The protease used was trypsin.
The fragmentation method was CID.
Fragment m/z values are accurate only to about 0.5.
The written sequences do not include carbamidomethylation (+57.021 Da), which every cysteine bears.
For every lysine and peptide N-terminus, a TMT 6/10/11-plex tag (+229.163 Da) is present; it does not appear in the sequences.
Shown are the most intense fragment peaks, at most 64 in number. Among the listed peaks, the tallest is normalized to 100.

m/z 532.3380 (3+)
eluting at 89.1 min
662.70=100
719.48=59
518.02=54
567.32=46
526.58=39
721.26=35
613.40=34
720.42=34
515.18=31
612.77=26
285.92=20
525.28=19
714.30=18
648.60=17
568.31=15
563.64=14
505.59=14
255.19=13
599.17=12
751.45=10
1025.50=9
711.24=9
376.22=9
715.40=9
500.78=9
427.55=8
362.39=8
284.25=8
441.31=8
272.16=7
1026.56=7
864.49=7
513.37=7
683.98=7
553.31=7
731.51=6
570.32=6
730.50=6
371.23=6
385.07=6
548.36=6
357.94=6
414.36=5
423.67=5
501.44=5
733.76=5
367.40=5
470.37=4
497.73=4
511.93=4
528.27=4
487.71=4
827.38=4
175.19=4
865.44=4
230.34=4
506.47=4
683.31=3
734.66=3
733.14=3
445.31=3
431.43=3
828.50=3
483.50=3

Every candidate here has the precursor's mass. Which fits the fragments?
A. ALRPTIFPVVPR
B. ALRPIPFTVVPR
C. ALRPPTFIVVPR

Best fit: A
b and y ions matched: 21 for A, 13 for B and 16 for C.

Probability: 99%
Interpreted peaks:
mz,ion
662.70,b10++
567.32,y5
526.58,prec-H2O+++
515.18,b7++
612.77,b9++
285.92,b3++
714.30,y6
568.31,y5 13C
563.64,b8++
255.19,y2-NH3
751.45,b5-NH3
1025.50,y9
711.24,b11++
715.40,y6 13C
441.31,b6++
272.16,y2
1026.56,y9 13C
513.37,y9++
553.31,b3-NH3
570.32,b3
371.23,y3
470.37,y4
827.38,y7
175.19,y1